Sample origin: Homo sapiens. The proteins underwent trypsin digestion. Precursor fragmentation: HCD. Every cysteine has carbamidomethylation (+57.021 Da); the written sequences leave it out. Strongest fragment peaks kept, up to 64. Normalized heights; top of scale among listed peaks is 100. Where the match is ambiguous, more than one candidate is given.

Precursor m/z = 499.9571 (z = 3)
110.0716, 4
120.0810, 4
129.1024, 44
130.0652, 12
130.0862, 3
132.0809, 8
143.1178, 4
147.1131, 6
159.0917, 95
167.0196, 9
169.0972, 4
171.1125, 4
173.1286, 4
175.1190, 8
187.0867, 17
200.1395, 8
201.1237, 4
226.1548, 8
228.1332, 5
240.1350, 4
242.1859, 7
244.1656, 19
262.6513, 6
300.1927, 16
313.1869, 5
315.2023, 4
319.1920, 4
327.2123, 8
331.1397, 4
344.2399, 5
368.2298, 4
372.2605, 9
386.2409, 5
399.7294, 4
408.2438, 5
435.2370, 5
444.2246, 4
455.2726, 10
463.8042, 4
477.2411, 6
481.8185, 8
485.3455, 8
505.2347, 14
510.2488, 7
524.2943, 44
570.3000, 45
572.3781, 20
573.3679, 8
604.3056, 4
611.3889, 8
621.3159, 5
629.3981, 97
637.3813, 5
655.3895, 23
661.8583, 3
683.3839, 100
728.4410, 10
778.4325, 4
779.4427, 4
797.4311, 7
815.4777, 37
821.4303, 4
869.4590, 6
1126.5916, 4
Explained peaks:
ion	m/z
y1 +K	147.1131
y2 +P	244.1656
y3 +K	372.2605
y4 +L	485.3455
y5 +S	572.3781
y6 +G	629.3981
y6^2+	315.2023
y7 +W	815.4777
y7^2+	408.2438
b5	570.3000
b6 +L	683.3839
b7 +W	869.4590
b7^2+	435.2370
b10 +GSL	1126.5916
y1-H2O	129.1024
y1-NH3	130.0862
y2-H2O	226.1548
y6-H2O	611.3889
y7-NH3^2+	399.7294
a3	327.2123
a6	655.3895
int SL-CO	173.1286
int VQ-CO	200.1395
int SL	201.1237
int VQ	228.1332
int LK	242.1859
int WGS	331.1397
int GSLK	386.2409
int SLWG	444.2246
immonium W	159.0917
Assignment: (+42.01)-RGVQSLWGSLKPK (firm, 99%)
PTMs: acetylation on the N-terminus | Chemical formula: C68H112N20O18 | Calculated mass: 1496.8463 Da | Precursor mass error: +2.1 ppm | Share of listed intensity explained: 69% | Cleavages seen: 8 of 12 | From protein: Amyloid beta precursor protein binding family B member 1 (APBB1, O00213) | Protein positions: 691-703 | Species: Homo sapiens | Residues whose order the peaks leave open: R1-S5